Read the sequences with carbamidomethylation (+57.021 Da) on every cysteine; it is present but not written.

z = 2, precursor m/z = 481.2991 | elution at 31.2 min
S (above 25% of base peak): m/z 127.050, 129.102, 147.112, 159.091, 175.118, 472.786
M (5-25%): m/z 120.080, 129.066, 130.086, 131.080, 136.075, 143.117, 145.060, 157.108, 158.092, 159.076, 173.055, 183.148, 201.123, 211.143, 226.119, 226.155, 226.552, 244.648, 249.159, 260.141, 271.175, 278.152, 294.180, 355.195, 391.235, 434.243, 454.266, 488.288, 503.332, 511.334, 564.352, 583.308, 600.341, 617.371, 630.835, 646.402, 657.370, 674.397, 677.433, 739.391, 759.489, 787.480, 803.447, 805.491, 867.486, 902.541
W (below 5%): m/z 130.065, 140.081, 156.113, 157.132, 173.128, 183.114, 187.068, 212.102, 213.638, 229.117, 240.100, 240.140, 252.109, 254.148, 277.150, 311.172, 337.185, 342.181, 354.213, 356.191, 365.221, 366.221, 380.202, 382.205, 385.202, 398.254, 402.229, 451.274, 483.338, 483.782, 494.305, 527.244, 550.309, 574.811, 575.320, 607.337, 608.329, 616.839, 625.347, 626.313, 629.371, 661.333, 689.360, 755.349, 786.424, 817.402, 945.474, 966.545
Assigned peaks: imm(Y) at 136.075; y1-H2O at 157.108; y1-NH3 at 158.092; y1 at 175.118; y2-NH3 at 271.175; b3 at 398.254; y3-NH3 at 434.243; p-NH3++ at 472.786; a4 at 483.338; b4-NH3 at 494.305; b4 at 511.334; y4 at 564.352; a5 at 646.402; b5-NH3 at 657.370; b5 at 674.397; y5 at 677.433; a6 at 759.489; b6 at 787.480; y6 at 805.491
Sequence: RQIIYLR - almost certain, 99%
Elemental formula: C44H76N14O10 | Calculated monoisotopic mass: 960.5869 Da | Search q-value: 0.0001 | Protein's organism: Fervidobacterium pennivorans | Stretches of unproven order: none

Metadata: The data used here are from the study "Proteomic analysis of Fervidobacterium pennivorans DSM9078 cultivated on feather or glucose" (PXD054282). Species: Fervidobacterium pennivorans DSM 9078. The sample: strain: DSM 9078; genome: CP003260. Proteins were proteolysed with trypsin. Instrument of acquisition: Orbitrap Exploris 480.